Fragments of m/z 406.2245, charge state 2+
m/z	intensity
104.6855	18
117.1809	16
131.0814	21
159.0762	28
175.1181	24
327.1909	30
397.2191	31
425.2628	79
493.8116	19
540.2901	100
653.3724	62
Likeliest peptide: GTIDHIR 98%
PTMs: none; Molecular formula: C34H58N12O11; Calculated mass: 810.4348 Da; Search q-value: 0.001; From protein: Alcohol dehydrogenase (CPZ25_017555, A0A4P9CBM2); Residues: 42-48; Organism: Eubacterium maltosivorans; Observed mass: 810.434 Da; Residues whose order the peaks leave open: G1-T2, H5-I6
Ions assigned:
- 175.12: y1
- 425.26: y3
- 540.29: y4
- 653.37: y5
- 327.19: y5 2+
- 159.08: b2
- 131.08: a2
- 397.22: parent-H2O 2+

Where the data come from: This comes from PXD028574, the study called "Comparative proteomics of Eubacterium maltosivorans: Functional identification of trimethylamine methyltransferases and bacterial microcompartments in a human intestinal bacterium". Material from Eubacterium maltosivorans was analysed. Cell pellets were sonicated, reduced (DTT), denatured (urea), alkylated (acrylamide), cleaned up by PAC on speedbeads, trypsin-digested overnight; peptides analysed by nanoLC-MS/MS on an Orbitrap Exploris 480. Sample conditions: material: cells; medium: basal medium with 2.5 g/L peptone and 2.5 g/L yeast extract; treatment: carnitine; dose: 20 mM; time: late exponential phase. Digested with trypsin. Spectra were acquired by HCD fragmentation; the instrument was Orbitrap Exploris 480.